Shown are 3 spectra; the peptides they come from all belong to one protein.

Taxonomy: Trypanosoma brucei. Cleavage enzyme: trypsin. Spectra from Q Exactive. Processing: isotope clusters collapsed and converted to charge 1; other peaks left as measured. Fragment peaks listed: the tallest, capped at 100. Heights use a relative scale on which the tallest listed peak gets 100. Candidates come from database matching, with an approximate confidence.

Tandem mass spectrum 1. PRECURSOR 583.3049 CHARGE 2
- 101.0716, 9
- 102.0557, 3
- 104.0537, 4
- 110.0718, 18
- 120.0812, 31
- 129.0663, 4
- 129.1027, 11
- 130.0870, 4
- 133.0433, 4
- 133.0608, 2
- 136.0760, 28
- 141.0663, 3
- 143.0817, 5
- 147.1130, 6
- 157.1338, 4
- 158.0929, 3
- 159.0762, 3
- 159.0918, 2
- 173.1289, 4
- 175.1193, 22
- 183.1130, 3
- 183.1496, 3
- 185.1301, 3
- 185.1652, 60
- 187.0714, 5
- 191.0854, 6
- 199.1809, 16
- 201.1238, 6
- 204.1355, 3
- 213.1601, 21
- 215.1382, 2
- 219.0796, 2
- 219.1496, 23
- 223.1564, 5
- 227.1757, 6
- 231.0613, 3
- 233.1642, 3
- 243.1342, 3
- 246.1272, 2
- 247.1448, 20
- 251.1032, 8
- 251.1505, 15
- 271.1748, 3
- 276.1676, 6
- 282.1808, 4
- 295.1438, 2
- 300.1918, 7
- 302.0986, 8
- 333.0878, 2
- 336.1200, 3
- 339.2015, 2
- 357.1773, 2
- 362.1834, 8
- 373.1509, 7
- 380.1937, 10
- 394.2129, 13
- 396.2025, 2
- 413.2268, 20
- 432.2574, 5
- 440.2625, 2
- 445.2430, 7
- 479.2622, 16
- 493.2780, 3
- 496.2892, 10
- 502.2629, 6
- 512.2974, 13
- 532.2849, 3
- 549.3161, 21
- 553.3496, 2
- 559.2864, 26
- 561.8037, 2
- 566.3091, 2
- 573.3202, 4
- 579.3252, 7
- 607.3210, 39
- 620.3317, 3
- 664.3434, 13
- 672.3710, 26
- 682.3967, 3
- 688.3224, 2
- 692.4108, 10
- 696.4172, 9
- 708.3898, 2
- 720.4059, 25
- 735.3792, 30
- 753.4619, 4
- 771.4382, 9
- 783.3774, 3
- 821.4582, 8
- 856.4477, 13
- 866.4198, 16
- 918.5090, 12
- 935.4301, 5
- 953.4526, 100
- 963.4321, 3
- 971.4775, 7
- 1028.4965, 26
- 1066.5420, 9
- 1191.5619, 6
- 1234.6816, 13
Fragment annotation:
- 104.0537: immonium M
- 120.0812: immonium F
- 158.0929: y1-NH3
- 175.1193: y1
- 185.1652: a2
- 213.1601: b2
- 271.1748: y2-NH3
- 282.1808: b3-H2O
- 300.1918: b3
- 413.2268: b4-H2O
- 532.2849: y4-NH3
- 549.3161: y4
- 664.3434: y5
- 735.3792: y6
- 866.4198: y7
- 953.4526: y8
- 1066.5420: y9
Rank 1: VLSMADNFLR, probability 0.99

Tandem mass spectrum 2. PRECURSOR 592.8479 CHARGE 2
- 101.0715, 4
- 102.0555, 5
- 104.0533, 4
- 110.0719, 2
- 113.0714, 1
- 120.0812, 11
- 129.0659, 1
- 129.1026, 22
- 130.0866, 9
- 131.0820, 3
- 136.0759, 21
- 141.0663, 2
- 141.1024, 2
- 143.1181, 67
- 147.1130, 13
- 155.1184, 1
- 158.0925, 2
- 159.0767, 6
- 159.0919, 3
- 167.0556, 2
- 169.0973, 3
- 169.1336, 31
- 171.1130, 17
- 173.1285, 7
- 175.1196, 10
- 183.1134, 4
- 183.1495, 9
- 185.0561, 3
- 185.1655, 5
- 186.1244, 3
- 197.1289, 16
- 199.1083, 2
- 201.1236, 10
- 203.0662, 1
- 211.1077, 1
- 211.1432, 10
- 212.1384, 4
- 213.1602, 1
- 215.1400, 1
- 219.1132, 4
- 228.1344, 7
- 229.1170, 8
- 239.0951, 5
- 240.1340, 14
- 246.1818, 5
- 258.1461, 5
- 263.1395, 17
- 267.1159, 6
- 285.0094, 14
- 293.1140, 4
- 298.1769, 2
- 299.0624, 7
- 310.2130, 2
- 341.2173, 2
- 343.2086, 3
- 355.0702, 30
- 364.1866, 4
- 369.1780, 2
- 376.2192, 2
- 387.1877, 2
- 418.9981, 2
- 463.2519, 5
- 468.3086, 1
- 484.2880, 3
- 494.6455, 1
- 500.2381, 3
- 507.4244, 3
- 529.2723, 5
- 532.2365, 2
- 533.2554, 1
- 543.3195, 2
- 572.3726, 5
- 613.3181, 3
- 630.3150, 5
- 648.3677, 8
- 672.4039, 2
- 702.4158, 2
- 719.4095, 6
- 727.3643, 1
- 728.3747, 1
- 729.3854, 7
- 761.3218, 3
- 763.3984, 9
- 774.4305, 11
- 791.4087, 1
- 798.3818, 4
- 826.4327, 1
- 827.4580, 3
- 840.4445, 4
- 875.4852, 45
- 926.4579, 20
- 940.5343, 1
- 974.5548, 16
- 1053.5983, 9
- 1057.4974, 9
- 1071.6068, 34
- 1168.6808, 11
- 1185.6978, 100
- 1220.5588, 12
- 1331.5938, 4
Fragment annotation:
- 129.1026: y1-H2O
- 130.0866: y1-NH3
- 147.1130: y1
- 183.1495: a2
- 211.1432: b2
- 246.1818: y2
- 298.1769: int PVT
- 310.2130: b3
- 500.2381: int PVTSD
- 572.3726: y5
- 613.3181: b6
- 774.4305: y7
- 840.4445: b8
- 875.4852: y8
- 974.5548: y9
- 1053.5983: y10-H2O
- 1071.6068: y10
Rank 1: IPVTSDINVVK, probability 0.99

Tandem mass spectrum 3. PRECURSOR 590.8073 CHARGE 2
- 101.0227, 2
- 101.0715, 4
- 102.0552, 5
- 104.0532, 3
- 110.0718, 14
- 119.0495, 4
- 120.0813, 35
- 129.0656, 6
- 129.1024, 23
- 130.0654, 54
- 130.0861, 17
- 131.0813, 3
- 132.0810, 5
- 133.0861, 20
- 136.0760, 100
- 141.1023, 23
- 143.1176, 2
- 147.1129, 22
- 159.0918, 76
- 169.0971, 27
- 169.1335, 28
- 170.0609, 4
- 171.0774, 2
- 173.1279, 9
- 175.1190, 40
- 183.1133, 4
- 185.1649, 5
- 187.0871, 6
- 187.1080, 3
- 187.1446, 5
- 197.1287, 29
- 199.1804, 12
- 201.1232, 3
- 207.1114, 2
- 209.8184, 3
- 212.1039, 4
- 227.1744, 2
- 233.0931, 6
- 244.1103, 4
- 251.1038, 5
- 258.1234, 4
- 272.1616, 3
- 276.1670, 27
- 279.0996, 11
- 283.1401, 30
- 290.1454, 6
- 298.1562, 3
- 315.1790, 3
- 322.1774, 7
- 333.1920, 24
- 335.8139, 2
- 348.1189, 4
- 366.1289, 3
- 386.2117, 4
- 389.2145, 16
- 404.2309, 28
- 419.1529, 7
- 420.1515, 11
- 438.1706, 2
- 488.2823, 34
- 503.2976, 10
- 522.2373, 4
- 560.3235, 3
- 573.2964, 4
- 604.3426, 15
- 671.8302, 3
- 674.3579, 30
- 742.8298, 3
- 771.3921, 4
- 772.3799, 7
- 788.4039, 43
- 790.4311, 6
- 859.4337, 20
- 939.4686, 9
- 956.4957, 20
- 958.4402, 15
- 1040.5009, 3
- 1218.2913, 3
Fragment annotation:
- 101.0715: immonium Q
- 159.0918: immonium W
- 175.1190: y1
- 197.1287: a2
- 207.1114: b2-H2O
- 283.1401: int PAN
- 290.1454: y2
- 322.1774: b3
- 389.2145: y3
- 488.2823: y4
- 674.3579: y5
- 788.4039: y6
- 859.4337: y7
- 939.4686: y8-NH3
- 956.4957: y8
Rank 1: (pyro)-QLPANWVVDR, probability 0.99

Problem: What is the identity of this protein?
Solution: Dynein heavy chain, putative (Tb03.27F10.490, Q57WX6).